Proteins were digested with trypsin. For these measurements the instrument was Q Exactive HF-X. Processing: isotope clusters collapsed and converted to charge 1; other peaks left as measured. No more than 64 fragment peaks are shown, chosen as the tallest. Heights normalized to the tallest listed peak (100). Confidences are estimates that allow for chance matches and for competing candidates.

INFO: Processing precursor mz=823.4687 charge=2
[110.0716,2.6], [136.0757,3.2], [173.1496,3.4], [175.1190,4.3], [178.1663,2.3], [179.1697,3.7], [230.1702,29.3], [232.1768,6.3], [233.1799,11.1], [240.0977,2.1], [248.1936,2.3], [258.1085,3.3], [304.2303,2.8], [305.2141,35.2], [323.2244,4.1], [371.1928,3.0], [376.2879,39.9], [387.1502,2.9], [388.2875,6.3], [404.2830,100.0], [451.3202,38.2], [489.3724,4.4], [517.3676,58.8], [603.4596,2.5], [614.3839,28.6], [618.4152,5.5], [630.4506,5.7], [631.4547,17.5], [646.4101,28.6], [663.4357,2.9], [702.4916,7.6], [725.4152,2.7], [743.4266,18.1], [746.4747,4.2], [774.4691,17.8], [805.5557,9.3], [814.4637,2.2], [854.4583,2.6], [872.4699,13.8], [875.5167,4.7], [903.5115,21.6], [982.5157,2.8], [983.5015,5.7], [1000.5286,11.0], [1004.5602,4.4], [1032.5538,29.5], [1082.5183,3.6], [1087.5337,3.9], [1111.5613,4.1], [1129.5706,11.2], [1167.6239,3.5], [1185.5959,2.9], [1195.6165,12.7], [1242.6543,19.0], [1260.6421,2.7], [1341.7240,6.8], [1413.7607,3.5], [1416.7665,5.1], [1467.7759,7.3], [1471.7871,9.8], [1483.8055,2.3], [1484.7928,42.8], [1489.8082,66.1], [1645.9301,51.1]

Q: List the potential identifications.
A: [TMTpro]-VLEQEEYK[TMTpro], 0.99

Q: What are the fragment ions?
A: 136.0757: immonium Y, 240.0977: internal EQ-H2O, 258.1085: internal EQ, 305.2141: whole tag, 371.1928: internal LEQ, 376.2879: a1+, 387.1502: internal EQE, 404.2830: b1+, 451.3202: y1+, 489.3724: a2+, 517.3676: b2+, 614.3839: y2+, 618.4152: a3+, 646.4101: b3+, 725.4152: y3-H2O+, 743.4266: y3+, 746.4747: a4+, 774.4691: b4+, 814.4637: precursor-H2O++, 854.4583: y4-H2O+, 872.4699: y4+, 875.5167: a5+, 903.5115: b5+, 982.5157: y5-H2O+, 983.5015: y5-NH3+, 1000.5286: y5+, 1004.5602: a6+, 1032.5538: b6+, 1111.5613: y6-H2O+, 1129.5706: y6+, 1167.6239: a7+, 1195.6165: b7+, 1242.6543: y7+, 1645.9301: precursor+

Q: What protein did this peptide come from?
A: Myosin-2 (MYH2, Q9UKX2), residues 498 to 505; number of other genes with the same peptide: 9.

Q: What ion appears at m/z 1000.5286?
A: Peak m/z 1000.5286 -> y5+: the last 5 residues (QEEYK), charge 1+.

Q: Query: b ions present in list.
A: b1, b2, b3, b4, b5, b6 and b7.